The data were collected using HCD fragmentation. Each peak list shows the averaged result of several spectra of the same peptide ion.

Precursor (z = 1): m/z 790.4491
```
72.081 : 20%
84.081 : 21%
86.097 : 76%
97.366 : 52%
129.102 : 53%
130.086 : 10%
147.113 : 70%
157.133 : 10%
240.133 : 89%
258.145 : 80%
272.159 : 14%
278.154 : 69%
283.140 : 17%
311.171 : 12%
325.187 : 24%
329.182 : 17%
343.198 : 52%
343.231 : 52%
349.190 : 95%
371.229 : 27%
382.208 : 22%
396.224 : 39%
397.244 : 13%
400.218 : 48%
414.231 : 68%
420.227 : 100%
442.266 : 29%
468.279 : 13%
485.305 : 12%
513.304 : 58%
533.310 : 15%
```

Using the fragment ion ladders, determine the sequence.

The precursor has m/z 790.4491 and charge 1+, which gives a neutral mass of 789.442 Da.

y series, read from the C-terminus, starting from water plus a proton (19.018):
y1 147.113: +128.095 = K
y2 278.154: +131.041 = M
y3 349.190: +71.036 = A
y4 420.227: +71.037 = A
y5 533.310: +113.083 = L/I
Between the last y ion and the whole peptide (MH+): 257.14 = a gap consistent with E + K, or R + T

b ladder (N-terminus first), start = proton (1.007):
b(n) 258.145: +257.138 = a gap consistent with E + K, or R + T
b(n) 371.229: +113.084 = L/I
b(n) 442.266: +71.037 = A
b(n) 513.304: +71.038 = A
Subtract the last b ion from the whole peptide (MH+, less water): 259.13 = a gap consistent with K + M

From these steps alone: [257.138]LAAMK. Leu and Ile weigh the same, so both are written L.

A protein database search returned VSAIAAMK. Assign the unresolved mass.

The gap of 257.138 is VSA, calculated 257.138.
Whole peptide: calculated 789.442 Da, measured 789.442.

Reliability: firm, 99%
Peak annotations: 147.11 is y1+, 278.15 is y2+, 349.19 is y3+, 420.23 is y4+, 533.31 is y5+, 258.15 is b3+, 371.23 is b4+, 442.27 is b5+, 513.30 is b6+, 129.10 is y1-H2O+, 343.23 is a4+, 485.31 is a6+, 272.16 is internal SAI, 343.20 is internal SAIA, 72.08 is immonium V, 84.08 is immonium K-NH3, 86.10 is immonium L/I